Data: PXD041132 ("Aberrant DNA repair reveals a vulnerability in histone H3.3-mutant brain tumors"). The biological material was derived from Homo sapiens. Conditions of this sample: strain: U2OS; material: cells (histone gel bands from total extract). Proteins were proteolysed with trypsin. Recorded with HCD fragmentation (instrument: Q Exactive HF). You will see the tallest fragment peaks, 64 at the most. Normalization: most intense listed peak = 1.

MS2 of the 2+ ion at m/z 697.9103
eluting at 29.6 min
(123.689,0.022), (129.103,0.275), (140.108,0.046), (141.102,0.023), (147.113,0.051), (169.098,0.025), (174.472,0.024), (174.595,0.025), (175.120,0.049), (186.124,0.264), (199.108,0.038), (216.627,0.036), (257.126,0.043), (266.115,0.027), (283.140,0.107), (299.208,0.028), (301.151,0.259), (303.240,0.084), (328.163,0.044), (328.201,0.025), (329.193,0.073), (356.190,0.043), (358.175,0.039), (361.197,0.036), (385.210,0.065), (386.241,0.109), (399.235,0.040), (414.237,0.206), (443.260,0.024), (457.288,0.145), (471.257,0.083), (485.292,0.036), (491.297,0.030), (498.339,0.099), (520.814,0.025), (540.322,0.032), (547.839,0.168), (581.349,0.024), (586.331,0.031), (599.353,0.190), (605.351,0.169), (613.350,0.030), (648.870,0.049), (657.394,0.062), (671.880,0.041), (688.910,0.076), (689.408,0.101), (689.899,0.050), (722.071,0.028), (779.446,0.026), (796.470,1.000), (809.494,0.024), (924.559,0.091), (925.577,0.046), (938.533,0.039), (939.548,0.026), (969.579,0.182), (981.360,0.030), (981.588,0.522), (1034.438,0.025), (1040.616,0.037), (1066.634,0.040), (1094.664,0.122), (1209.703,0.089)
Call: GKDIGKPIEKGPR (prob. 99%)
Theoretical neutral mass: 1393.8041 Da
Precursor error: +1.4 ppm
Bonds covered: 9 of 12
Protein match: Endothelial differentiation-related factor 1 (EDF1, O60869)
Location: 134-146
Taxon: Homo sapiens
Measured neutral mass: 1393.806 Da
Marked peaks: 169.098: b2-NH3, 175.120: y1, 186.124: b2, 283.140: b3-H2O, 299.208: internal IGK, 301.151: b3, 329.193: y3, 386.241: a4, 414.237: b4, 443.260: a5, 457.288: y4, 471.257: b5, 491.297: y9(2+), 547.839: y10(2+), 581.349: b6-H2O, 586.331: y5, 599.353: b6, 605.351: y11(2+), 688.910: prec-H2O(2+), 689.408: prec-H2O(2+) M+1, 779.446: y7-NH3, 796.470: y7, 809.494: b8, 924.559: y8, 938.533: b9, 981.588: y9, 1066.634: b10, 1094.664: y10, 1209.703: y11